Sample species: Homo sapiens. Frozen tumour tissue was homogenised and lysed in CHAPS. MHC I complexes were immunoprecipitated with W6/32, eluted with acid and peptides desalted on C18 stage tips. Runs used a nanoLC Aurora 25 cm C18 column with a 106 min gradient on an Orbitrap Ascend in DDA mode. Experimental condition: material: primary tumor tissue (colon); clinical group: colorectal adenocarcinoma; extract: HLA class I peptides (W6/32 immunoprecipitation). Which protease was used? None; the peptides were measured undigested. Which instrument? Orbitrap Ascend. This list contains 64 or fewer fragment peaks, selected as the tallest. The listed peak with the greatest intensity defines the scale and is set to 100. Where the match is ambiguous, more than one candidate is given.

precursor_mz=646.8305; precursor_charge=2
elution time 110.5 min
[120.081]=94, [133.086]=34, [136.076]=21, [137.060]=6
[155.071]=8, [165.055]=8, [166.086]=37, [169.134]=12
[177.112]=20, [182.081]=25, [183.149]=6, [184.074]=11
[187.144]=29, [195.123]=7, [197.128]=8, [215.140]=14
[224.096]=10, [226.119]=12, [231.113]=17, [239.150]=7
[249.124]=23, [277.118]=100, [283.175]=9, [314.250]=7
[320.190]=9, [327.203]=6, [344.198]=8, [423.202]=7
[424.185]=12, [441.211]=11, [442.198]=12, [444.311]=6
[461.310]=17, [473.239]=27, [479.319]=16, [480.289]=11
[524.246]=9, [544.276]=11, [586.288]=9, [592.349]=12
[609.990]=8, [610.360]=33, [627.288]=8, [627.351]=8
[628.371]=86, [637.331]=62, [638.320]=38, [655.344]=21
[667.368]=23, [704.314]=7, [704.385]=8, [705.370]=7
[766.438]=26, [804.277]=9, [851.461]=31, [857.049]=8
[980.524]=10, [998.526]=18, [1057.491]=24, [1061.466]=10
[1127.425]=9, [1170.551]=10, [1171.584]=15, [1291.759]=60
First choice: TISGPQAPVFEF, high, 90%
Elemental formula: C61H89N13O18
Calculated monoisotopic mass: 1291.6449 Da
Backbone bonds with an ion: 5 of 11
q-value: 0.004
From protein: Fatty acid synthase (FASN, P49327)
Taxon: Homo sapiens
Precursor neutral mass: 1291.646 Da
Residues the ladder does not order: T1-I2, S3-A7, P8-V9
What each peak is: 120.081: Imm-F, 166.086: y1, 187.144: a2, 197.128: b2-H2O, 215.140: b2, 277.118: y2-H2O, 344.198: internal PVF, 424.185: y3-H2O, 442.198: y3, 473.239: internal PVFE, 627.351: a7, 637.331: b7-H2O, 638.320: y5, 655.344: b7, 851.461: b9, 980.524: b10-H2O, 998.526: b10